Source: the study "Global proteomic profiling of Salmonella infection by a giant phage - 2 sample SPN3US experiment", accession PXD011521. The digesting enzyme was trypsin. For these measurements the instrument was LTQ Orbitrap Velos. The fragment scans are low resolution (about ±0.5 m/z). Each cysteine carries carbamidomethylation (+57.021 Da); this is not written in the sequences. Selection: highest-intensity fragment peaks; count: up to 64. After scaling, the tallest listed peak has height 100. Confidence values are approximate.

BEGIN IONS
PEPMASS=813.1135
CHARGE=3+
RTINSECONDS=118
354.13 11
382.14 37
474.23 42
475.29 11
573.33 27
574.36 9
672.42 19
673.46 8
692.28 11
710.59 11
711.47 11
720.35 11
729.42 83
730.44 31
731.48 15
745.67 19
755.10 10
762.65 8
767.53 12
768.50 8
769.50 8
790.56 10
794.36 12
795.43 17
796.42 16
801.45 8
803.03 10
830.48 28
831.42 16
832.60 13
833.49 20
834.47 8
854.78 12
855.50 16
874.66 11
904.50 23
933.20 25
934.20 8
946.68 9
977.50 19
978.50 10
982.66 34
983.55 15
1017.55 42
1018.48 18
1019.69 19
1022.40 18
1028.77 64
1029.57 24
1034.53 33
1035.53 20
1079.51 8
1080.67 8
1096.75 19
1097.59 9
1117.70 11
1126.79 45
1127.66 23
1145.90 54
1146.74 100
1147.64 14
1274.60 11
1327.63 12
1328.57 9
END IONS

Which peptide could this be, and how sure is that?
ANPVPLQLAIGAEEGFTGVVDLVK, 99%

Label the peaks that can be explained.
{"y(4)": 474.23, "y(5)": 573.33, "y(6)": 672.42, "y(7)": 729.42, "y(8)": 830.48, "y(9)": 977.50, "y(10)": 1034.53, "y(15)++": 767.53, "y(16)++": 803.03, "y(20)++": 1028.77, "y(22)++": 1126.79, "b(4)": 382.14, "b(7)": 720.35, "b(8)": 833.49, "b(9)": 904.50, "b(10)": 1017.55, "b(19)++": 933.20, "b(20)++": 982.66, "b(22)++": 1096.75, "b(23)++": 1145.90, "y(20)-H2O++": 1019.69, "b(16)-H2O++": 795.43, "b(18)-H2O++": 874.66, "b(13) or y(12)-H2O": 1274.60, "y(4) isotope": 475.29, "y(6) isotope": 673.46, "y(7) isotope": 730.44, "y(8) isotope": 831.42, "b(8) isotope": 834.47, "y(9) isotope": 978.50, "b(10) isotope": 1018.48, "y(10) isotope": 1035.53}

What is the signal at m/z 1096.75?
The ion at m/z 1096.75 is b(22)++, corresponding to the first 22 residues (ANPVPLQLAIGAEEGFTGVVDL), charge 2+.